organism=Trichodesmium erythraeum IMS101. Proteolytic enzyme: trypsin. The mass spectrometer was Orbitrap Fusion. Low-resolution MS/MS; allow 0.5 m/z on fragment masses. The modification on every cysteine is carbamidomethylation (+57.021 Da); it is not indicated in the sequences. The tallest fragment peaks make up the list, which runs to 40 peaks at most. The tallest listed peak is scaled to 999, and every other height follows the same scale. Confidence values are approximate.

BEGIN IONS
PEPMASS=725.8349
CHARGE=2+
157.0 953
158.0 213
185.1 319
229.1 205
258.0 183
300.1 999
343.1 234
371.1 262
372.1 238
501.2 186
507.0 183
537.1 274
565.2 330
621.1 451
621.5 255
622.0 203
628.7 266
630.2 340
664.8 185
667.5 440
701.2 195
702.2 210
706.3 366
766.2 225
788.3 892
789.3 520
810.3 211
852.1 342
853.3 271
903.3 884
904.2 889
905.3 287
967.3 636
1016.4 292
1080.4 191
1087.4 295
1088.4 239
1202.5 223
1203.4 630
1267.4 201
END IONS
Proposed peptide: AIDALDSAEWM(+15.99)GR - 99%
Mods: oxidation on M11; Calculated monoisotopic mass: 1449.6558 Da; Bond coverage: 6 of 12; Protein: RNA-binding region RNP-1 (Tery_4701, Q10VR0); Order taken from the database: A1-I2, S7-E9, W10-R13
Fragment assignments: {"a2 or y1-H2O": 157.0, "b2": 185.1, "b3": 300.1, "a4": 343.1, "b4": 371.1, "y4": 565.2, "y7": 852.1, "y8": 967.3, "y9": 1080.4}